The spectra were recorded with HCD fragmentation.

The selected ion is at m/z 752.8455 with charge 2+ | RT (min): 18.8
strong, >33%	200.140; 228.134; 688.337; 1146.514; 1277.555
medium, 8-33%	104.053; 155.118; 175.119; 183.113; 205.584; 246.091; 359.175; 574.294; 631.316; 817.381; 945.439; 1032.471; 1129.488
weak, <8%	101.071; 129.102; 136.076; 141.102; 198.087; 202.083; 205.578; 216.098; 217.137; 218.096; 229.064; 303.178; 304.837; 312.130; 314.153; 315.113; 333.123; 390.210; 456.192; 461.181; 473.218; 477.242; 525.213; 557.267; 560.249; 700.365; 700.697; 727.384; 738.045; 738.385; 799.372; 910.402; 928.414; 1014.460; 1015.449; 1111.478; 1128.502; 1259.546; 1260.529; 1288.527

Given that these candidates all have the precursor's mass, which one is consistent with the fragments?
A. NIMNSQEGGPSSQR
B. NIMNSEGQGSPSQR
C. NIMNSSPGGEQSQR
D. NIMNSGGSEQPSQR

A - NIMNSQEGGPSSQR.

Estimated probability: 99%
Labelled peaks:
m/z 101.071: imm Q
m/z 104.053: imm M
m/z 175.119: y1
m/z 198.087: int SQ-H2O
m/z 200.140: a2
m/z 202.083: int NS
m/z 216.098: int SQ
m/z 218.096: int MN-CO
m/z 228.134: b2
m/z 246.091: int MN
m/z 303.178: y2
m/z 315.113: int MNS-H2O
m/z 333.123: int MNS
m/z 359.175: b3
m/z 390.210: y3
m/z 456.192: b4-NH3
m/z 461.181: int MNSQ
m/z 473.218: b4
m/z 477.242: y4
m/z 557.267: y5-NH3
m/z 560.249: b5
m/z 574.294: y5
m/z 631.316: y6
m/z 688.337: y7
m/z 799.372: y8-H2O
m/z 817.381: y8
m/z 928.414: y9-NH3
m/z 945.439: y9
m/z 1014.460: y10-H2O
m/z 1015.449: y10-NH3
m/z 1032.471: y10
m/z 1128.502: y11-H2O
m/z 1129.488: y11-NH3
m/z 1146.514: y11
m/z 1259.546: y12-H2O
m/z 1260.529: y12-NH3
m/z 1277.555: y12